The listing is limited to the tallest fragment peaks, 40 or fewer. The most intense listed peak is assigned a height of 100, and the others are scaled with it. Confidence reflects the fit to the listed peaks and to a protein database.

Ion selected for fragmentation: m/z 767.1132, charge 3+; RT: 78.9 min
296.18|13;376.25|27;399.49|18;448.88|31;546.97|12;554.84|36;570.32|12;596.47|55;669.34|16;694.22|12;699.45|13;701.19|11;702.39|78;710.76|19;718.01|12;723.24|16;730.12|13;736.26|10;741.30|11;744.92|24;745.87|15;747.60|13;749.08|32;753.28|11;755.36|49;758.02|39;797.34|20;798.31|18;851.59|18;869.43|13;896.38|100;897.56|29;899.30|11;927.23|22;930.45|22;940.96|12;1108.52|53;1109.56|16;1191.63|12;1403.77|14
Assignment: [TMT6plex]-AIAIAAGVPVVPGTDAPITSLH, probability 0.90
Precursor error: +1.2 ppm
Backbone bonds with an ion: 7 of 21
Protein: Pyruvate carboxylase, mitochondrial (PC, P11498)
Residues whose order the peaks leave open: A1-I4, A6-G7, P9-V10, P12-P17, I18-H22
What each peak is: b8^2 448.88; b10^2 546.97; y11^2 554.84; y5 570.32; b11^2 596.47; b5 669.34; y14^2 702.39; b7 797.34; y18^2 851.59; b8 896.38; b8 iso1 897.56; y11 1108.52; y11 iso1 1109.56; b11 1191.63; y14 1403.77

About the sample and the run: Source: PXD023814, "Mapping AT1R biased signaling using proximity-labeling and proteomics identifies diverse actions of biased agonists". Derived from Homo sapiens. Experimental condition: material: cells (streptavidin-enriched proximity-labeled proteins); genotype: doxycycline-inducible AT1R-APEX overexpression; extract: biotin-streptavidin enrichment; method: TMT multiplexed labeling, Orbitrap. The proteins underwent trypsin digestion. Fragmentation method: CID. MS2 resolution: low (0.5 m/z tolerance).